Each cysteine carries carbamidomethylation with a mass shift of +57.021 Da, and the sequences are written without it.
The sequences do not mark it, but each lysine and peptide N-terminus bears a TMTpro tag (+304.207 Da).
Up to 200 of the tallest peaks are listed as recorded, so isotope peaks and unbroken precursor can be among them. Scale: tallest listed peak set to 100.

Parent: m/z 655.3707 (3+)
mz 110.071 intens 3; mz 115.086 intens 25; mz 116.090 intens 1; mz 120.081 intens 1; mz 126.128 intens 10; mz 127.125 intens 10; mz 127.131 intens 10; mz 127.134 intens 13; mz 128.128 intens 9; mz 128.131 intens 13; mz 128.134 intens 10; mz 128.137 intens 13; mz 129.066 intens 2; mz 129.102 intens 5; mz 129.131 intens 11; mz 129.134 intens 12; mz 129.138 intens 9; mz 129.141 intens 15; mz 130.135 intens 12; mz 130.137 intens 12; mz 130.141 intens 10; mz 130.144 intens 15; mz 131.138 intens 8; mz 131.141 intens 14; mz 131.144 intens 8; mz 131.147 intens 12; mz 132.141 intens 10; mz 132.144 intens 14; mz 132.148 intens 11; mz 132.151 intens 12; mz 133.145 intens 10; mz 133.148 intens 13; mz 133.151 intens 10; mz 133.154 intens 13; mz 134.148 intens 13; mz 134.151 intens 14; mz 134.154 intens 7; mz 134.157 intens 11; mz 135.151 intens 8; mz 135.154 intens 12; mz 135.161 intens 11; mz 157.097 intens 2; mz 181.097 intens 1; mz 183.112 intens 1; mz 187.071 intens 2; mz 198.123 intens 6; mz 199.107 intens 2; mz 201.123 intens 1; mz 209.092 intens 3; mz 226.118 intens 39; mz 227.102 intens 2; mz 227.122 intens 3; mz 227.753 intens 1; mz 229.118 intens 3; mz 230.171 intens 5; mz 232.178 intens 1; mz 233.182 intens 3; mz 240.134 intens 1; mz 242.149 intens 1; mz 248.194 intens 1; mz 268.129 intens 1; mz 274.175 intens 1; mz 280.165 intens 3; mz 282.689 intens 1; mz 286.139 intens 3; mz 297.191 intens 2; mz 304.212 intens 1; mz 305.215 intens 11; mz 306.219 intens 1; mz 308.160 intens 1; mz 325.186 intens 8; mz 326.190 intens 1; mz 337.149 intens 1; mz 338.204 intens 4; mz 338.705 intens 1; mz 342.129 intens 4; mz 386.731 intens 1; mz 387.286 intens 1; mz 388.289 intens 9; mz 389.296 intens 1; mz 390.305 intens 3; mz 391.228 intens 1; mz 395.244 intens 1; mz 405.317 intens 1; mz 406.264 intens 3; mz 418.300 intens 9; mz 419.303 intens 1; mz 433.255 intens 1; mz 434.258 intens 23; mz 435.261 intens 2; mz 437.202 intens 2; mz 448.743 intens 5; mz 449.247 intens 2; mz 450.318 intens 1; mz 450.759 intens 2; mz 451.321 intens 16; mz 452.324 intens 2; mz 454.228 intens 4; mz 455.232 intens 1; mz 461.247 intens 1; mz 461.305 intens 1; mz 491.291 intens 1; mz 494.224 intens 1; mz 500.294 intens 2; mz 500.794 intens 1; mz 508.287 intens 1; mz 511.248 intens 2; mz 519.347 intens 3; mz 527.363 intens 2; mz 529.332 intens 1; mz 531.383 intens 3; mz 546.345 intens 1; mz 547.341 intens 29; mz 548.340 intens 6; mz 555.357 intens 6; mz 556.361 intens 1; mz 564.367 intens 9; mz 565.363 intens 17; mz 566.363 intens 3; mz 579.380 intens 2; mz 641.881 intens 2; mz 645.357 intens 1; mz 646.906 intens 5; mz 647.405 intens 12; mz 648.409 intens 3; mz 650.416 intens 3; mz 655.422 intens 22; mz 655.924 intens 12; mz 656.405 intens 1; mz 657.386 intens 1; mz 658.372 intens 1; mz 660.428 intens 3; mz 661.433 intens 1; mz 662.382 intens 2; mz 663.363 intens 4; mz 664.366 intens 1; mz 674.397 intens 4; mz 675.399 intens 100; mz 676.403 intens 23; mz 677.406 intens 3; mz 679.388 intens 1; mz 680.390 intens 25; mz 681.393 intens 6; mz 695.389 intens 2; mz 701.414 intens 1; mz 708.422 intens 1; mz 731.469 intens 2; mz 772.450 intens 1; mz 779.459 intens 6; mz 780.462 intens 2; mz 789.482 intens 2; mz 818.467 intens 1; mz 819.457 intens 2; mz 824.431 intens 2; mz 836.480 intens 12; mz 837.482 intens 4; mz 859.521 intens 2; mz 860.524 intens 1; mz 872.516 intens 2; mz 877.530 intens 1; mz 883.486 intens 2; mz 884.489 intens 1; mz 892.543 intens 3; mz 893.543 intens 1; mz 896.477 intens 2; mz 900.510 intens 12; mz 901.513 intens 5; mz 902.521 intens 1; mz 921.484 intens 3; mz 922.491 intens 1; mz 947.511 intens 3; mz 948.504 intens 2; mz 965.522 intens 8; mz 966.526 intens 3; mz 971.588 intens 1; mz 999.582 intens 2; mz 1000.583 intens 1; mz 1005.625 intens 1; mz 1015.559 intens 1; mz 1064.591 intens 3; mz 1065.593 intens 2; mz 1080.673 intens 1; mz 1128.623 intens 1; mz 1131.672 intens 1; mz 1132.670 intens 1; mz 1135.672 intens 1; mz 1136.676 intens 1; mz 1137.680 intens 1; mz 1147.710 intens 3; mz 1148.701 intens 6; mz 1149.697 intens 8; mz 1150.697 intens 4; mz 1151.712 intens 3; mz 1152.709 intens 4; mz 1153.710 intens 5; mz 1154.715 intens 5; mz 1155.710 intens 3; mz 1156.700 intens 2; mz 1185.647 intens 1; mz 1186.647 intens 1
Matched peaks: y1 +K (451.32), y2 +N (565.36), y3 +D (680.39), y4 +V (779.46), y5 +G (836.48), y6 +E (965.52), y7 +V (1064.59), y9(2+) +PQ (645.36), b1 +E (434.26), b2 +L (547.34), b3 +Q (675.40), b4 +P (772.45), b5 +Q (900.51), b6 +V (999.58), b7 +E (1128.62), b8 +G (1185.65), y3-H2O (662.38), y3-NH3 (663.36), y5-H2O (818.47), y5-NH3 (819.46), y6-H2O (947.51), b2-H2O (529.33), b3-H2O (657.39), b3-NH3 (658.37), b5-NH3 (883.49), a1 (406.26), a2 (519.35), a3 (647.41), a5 (872.52), a6 (971.59), int. GV-CO (129.10), int. GV (157.10), int. EG (187.07), int. QP-CO (198.12), int. VE-CO (201.12), int. QP (226.12), int. VE (229.12), int. LQ (242.15), int. VEG-H2O (268.13), int. VEG (286.14), int. PQV (325.19), int. PQVE (454.23), int. PQVEG (511.25), intact tag (305.22), tag reporter (126.13), tag reporter (127.13), tag reporter (127.13), tag reporter (127.13), tag reporter (128.13), tag reporter (128.13), tag reporter (128.13), tag reporter (128.14), tag reporter (129.13), tag reporter (129.13), tag reporter (129.14), tag reporter (129.14), tag reporter (130.14), tag reporter (130.14), tag reporter (130.14), tag reporter (130.14), tag reporter (131.14), tag reporter (131.14), tag reporter (131.14), tag reporter (131.15), tag reporter (132.14), tag reporter (132.14), tag reporter (132.15), tag reporter (132.15), tag reporter (133.15), tag reporter (133.15), tag reporter (133.15), tag reporter (133.15), tag reporter (134.15), tag reporter (134.15), tag reporter (134.15), tag reporter (134.16), tag reporter (135.15), tag reporter (135.15), tag reporter (135.16), int. QP 13C (227.12), intact tag 13C (306.22), int. PQV 13C (326.19), b1 13C (435.26), y1 13C (452.32), int. PQVE 13C (455.23), b2 13C (548.34), y2 13C (566.36), a3 13C (648.41), y3-NH3 13C (664.37), b3 13C (676.40), b3 13C2 (677.41), y3 13C (681.39), y4 13C (780.46), y5 13C (837.48), b5-NH3 13C (884.49), b5 13C (901.51), b5 13C2 (902.52), y6 13C (966.53), b6 13C (1000.58), y7 13C (1065.59), b8 13C (1186.65)
Hits:
  ELQPQVEGVDNK - 0.99
Formula: C73[13C]14H144N18[15N]4O28 | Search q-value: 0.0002 | Protein match: Nuclear receptor coactivator 3 (NCOA3, Q9Y6Q9) | Protein positions: 754-765 | Stretches of unproven order: none
Further peaks fit a co-eluting peptide: LHPEDFPEEDK, charge 3, m/z 655.35; its peaks: b2 (555.36), y3 (695.39), y4 (824.43), b5 (896.48), y5 (921.48)

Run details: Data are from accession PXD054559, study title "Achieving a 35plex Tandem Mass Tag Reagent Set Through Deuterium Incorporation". The biological material was derived from Homo sapiens. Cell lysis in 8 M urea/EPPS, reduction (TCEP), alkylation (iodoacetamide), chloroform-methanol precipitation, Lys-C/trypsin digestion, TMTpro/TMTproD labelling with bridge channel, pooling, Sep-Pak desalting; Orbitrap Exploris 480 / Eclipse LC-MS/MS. Sample details: material: cells. Digestion enzyme: trypsin. MS/MS fragmentation: HCD.